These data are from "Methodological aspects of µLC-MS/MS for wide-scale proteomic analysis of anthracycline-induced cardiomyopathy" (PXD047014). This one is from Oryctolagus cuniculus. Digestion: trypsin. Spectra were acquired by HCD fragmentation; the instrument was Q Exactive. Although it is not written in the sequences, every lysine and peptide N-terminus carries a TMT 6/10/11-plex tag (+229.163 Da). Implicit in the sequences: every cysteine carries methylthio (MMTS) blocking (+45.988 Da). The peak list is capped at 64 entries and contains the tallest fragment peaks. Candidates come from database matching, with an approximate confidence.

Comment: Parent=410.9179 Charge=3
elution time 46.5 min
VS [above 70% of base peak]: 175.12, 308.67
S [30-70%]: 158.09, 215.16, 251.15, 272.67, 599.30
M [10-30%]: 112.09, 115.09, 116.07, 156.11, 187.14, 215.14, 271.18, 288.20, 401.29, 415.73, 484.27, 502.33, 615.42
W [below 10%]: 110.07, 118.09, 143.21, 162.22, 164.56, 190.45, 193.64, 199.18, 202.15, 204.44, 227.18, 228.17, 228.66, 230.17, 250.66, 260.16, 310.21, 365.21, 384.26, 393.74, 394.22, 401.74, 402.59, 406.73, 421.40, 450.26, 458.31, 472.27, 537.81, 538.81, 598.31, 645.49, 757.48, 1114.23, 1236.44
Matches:
#1 RDDITLLR (confidence 99%)
Chemical formula: C50[13C]4H96N15[15N]O16
Ion assignments: b3(2+) = 308.67 | y1 = 175.12 | b2(2+) = 251.15 | b3-NH3 = 599.30 | y1-NH3 = 158.09 | y4 = 502.33 | b5(2+) = 415.73 | y3 = 401.29 | y2-NH3 = 271.18 | y5 = 615.42 | internal-IT-CO = 187.14 | y2 = 288.20 | internal-IT = 215.14 | Imm-R-NH3 = 112.09 | b2-NH3 = 484.27 | b5-H2O(2+) = 406.73 | whole tag = 230.17 | b1(2+) = 193.64 | internal-LL-CO = 199.18 | b4(2+) = 365.21 | b3-H2O = 598.31 | b6(2+) = 472.27 | y3-NH3 = 384.26 | internal-LL = 227.18